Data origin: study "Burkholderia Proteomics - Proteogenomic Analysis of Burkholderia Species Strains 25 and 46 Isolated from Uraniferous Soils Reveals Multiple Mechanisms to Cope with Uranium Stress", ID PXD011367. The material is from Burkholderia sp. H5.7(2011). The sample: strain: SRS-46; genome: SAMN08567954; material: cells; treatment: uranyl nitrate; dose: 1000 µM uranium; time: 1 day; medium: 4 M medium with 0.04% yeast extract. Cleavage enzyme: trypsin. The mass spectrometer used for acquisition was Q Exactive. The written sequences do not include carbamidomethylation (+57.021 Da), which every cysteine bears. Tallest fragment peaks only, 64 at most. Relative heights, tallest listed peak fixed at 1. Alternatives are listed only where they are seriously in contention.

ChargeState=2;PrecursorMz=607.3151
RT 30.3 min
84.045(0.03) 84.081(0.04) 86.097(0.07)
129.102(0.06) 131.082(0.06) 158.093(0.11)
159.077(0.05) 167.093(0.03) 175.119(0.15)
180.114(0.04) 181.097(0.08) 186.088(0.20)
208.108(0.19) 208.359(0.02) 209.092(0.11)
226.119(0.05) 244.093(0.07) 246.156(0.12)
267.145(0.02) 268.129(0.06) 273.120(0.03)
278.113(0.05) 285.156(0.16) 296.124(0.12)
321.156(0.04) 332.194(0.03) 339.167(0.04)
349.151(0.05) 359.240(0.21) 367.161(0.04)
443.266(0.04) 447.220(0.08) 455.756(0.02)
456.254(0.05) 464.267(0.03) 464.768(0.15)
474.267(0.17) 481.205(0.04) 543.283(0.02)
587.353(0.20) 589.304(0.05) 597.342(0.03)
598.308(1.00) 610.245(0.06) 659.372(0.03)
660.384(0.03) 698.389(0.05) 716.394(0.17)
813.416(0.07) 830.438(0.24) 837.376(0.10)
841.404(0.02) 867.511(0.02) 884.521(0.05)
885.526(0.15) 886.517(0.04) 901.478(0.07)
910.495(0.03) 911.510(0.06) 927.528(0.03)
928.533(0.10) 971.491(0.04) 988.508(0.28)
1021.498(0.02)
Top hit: QPSANELDIAR
Match probability: 0.99
Mods: none
Molecular formula: C50H84N16O19
Monoisotopic mass: 1212.6099 Da
Cleavages seen: 10 of 10
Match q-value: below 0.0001
Stretches of unproven order: none
Identified fragments: 598.308 = precursor-H2O²⁺ | 988.508 = y9 | 830.438 = y7 | 359.240 = y3 | 186.088 = int. AN | 587.353 = y5 | 208.108 = b2-H2O | 474.267 = y4 | 716.394 = y6 | 285.156 = a3 | 175.119 = y1 | 296.124 = b3-NH3 | 246.156 = y2 | 209.092 = b2-NH3 | 158.093 = y1-NH3 | 837.376 = b8-H2O | 244.093 = int. NE | 86.097 = imm(L/I) | 901.478 = y8 | 813.416 = y7-NH3 | 131.082 = int. SA-CO | 610.245 = b6-NH3 | 226.119 = b2 | 159.077 = int. SA | 456.254 = y4-H2O | 698.389 = y6-H2O | 481.205 = b5-NH3 | 367.161 = b4-NH3 | 84.045 = imm(E-H2O) | 273.120 = int. SAN | 543.283 = y10²⁺ | 1021.498 = b10-H2O